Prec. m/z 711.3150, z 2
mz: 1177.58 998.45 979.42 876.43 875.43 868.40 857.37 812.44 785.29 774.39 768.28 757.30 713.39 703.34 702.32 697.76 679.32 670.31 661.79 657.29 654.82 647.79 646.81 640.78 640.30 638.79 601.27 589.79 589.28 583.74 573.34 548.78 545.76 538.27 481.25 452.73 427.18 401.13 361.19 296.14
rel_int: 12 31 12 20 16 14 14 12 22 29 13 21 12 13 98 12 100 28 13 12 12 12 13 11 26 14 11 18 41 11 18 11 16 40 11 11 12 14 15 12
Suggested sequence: EDSSQTHVLMM[+15.9949]K (prob. 55%); EDSSQTHVLM[+15.9949]MK (prob. 40%)
Too few site-determining ions to place the modification firmly.
Neutral mass: 1420.615 Da
Fragment matches for the leading candidate:
mz,ion
538.27,y4
774.39,y6
875.43,y7
545.76,y9²⁺
589.28,y10²⁺
785.29,b7
361.19,y3-CH4SO
573.34,y5-CH4SO
401.13,b4-H2O
757.30,a7
679.32,parent-CH4SO²⁺
702.32,parent-H2O²⁺

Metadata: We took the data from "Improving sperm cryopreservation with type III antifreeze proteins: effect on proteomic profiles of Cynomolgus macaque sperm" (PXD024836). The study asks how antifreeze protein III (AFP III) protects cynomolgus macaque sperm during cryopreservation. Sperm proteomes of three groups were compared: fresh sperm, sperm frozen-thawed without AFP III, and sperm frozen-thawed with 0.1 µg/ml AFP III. Experimental condition: organism: Macaca fascicularis; material: sperm. Enzyme: trypsin. For these measurements the instrument was timsTOF Pro.